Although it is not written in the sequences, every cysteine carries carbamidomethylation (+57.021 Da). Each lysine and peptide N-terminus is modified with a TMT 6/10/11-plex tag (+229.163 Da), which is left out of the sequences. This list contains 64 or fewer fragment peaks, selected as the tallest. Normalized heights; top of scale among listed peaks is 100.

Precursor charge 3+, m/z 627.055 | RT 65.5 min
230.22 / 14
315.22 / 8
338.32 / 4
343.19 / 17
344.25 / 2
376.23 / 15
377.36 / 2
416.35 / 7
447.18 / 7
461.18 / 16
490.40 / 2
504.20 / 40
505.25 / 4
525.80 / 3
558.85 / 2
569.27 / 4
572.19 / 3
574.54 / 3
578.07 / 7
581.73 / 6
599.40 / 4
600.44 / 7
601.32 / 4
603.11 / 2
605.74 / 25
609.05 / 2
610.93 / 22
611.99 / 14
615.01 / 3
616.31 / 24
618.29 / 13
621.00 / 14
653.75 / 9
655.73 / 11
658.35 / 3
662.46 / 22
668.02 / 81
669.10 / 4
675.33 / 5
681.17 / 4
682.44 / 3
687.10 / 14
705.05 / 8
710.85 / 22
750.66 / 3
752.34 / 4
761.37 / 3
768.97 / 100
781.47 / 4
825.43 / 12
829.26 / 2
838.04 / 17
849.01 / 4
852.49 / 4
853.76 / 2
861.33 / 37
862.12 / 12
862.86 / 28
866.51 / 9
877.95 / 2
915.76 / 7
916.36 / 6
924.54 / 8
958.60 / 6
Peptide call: LPELFETSKK
Est. probability: 99%
Intensity explained: 23%
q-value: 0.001
Protein: Immunoglobulin-binding protein 1 (Igbp1, Q61249)
Organism: Mus musculus
Peak labels: 315.22 is a1, 343.19 is b1, 376.23 is y1, 377.36 is y1 M+1, 525.80 is y5(2+), 569.27 is b3, 599.40 is y6(2+), 655.73 is y7(2+), 682.44 is b4, 768.97 is y9(2+), 958.60 is b6

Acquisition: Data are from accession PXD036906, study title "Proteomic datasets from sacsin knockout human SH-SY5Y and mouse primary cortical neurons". The material is from Mus musculus. Digestion of the proteins employed trypsin. MS2 fragmentation method: CID. MS2 resolution: low (0.5 m/z tolerance).